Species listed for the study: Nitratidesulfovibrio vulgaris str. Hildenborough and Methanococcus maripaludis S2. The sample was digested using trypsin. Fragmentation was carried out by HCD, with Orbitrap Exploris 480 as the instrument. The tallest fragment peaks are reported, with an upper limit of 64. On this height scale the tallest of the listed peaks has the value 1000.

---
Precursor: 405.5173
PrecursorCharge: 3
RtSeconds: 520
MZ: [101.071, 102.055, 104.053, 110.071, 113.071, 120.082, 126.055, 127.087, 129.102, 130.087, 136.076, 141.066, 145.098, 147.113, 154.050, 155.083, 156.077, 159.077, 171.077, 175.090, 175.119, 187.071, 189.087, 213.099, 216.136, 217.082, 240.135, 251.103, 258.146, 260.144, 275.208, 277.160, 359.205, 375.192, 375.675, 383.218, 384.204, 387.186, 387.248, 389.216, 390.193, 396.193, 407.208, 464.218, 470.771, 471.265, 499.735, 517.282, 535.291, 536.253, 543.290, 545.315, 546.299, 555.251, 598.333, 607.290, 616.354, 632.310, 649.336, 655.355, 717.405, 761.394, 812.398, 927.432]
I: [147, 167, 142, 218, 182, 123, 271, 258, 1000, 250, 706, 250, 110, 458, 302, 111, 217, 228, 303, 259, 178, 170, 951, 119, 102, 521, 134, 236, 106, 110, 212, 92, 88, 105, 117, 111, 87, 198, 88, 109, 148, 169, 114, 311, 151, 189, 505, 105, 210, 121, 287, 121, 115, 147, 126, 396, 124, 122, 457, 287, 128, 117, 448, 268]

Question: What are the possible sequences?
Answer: SEADYNEMKK (confidence 99%)

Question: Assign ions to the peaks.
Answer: 102.06 is imm(E); 104.05 is imm(M); 129.10 is y1-H2O; 130.09 is y1-NH3; 136.08 is imm(Y); 147.11 is y1; 159.08 is int(AD-CO); 187.07 is int(AD); 189.09 is a2; 217.08 is b2; 260.14 is int(MK); 275.21 is y2; 464.22 is y7++; 499.74 is y8++; 517.28 is y4-H2O; 535.29 is y4; 555.25 is y9-H2O++; 632.31 is y5-NH3; 649.34 is y5; 812.40 is y6; 927.43 is y7

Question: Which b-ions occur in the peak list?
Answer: b2.

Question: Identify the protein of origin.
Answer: Elongation factor 1-alpha (tuf, Q6LXI1, Methanococcus maripaludis), residues 157 to 166.

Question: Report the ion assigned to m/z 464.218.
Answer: That's y7++ at m/z 464.218, in other words the last 7 residues (DYNEMKK), charge 2+.

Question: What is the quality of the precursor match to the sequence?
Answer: The deviation from the calculated m/z of 405.5168 is +1.3 ppm.